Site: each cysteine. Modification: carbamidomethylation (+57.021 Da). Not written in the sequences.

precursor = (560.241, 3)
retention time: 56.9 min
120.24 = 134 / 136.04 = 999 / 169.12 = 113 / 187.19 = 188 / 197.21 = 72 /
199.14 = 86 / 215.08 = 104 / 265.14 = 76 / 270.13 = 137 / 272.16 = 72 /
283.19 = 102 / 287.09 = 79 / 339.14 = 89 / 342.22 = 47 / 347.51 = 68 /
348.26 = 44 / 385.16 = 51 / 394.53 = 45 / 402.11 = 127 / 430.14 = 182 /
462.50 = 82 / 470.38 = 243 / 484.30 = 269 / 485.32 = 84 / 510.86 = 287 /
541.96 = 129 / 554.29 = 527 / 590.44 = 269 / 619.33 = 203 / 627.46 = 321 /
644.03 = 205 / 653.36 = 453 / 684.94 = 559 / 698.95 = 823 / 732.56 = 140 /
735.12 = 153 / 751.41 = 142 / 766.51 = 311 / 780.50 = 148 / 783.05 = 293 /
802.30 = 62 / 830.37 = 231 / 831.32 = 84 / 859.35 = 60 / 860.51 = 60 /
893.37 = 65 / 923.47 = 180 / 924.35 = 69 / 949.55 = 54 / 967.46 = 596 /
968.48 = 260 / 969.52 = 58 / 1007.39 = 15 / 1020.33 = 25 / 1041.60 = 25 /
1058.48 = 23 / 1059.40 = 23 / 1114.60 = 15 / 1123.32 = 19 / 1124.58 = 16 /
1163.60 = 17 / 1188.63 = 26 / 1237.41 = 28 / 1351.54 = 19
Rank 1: IRDMQWHPDGCYT (very high, 99%)
Mods: only the fixed ones
Calculated mass: 1677.7028 Da
Explained intensity: 48%
Backbone bonds with an ion: 9 of 12
Species: Danio rerio
Measured neutral mass: 1677.701 Da
Cleavage: one end was not made by the enzyme
Residues the ladder does not order: Q5-W6, P8-D9, G10-C11
Fragment matches: 120.24 y1; 136.04 immonium Y; 265.14 y2-H2O; 270.13 b2; 283.19 y2; 385.16 b3; 484.30 b7 2+; 554.29 prec-H2O 3+; 590.44 b9 2+; 698.95 b11 2+; 780.50 b12 2+; 783.05 y12 2+; 830.37 b6; 831.32 b6 isotope; 949.55 b7-H2O; 967.46 b7; 968.48 b7 isotope; 1163.60 y9

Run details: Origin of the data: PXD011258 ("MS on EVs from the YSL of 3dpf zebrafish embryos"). The sample under study is from Danio rerio. Experimental condition: material: extracellular vesicles. Proteins were subjected to digestion with trypsin. Precursors were fragmented using HCD; instrument: LTQ Orbitrap. Fragment m/z values are accurate only to about 0.5.